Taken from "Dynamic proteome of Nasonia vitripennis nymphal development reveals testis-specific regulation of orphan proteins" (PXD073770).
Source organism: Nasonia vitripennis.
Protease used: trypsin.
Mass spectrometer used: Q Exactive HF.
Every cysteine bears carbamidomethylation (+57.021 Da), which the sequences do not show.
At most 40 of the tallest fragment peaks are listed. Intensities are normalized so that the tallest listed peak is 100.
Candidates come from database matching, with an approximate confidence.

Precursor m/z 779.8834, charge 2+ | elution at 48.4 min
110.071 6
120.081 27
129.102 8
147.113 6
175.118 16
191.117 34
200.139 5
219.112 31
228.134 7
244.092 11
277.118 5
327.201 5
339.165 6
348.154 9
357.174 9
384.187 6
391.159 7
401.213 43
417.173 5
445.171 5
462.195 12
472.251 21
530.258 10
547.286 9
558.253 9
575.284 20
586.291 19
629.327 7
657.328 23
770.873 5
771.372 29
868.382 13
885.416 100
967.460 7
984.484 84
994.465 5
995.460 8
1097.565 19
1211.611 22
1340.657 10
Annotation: 175.12: y1 +R | 401.21: y3 +PE | 472.25: y4 +A | 586.29: y5 +N | 657.33: y6 +A | 771.37: y7 +N | 885.42: y8 +N | 984.48: y9 +V | 1097.57: y10 +L | 1211.61: y11 +N | 1340.66: y12 +E | 219.11: b2 +AF | 348.15: b3 +E | 462.20: b4 +N | 575.28: b5 +L | 384.19: y3-NH3 | 868.38: y8-NH3 | 967.46: y9-NH3 | 445.17: b4-NH3 | 558.25: b5-NH3 | 191.12: a2 | 547.29: a5 | 770.87: p-H2O++ | 200.14: internal NL-CO | 228.13: internal NL | 244.09: internal EN | 277.12: internal FE | 327.20: internal NLV | 339.17: internal ENL-H2O | 357.17: internal ENL | 391.16: internal FEN | 120.08: Imm-F
First choice: AFENLVNNANAPER
Conf.: almost certain
Modifications: none
Calculated monoisotopic mass: 1557.7536 Da
Mass error: -0.8 ppm
Intensity explained: 92%
Bond coverage: 11 of 13
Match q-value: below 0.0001
Source protein: Tripeptidyl-peptidase 2 (100122357, A0A7M7IQV3)
Location: 511-524
Neutral mass: 1557.752 Da
Order taken from the database: A1-F2, P12-E13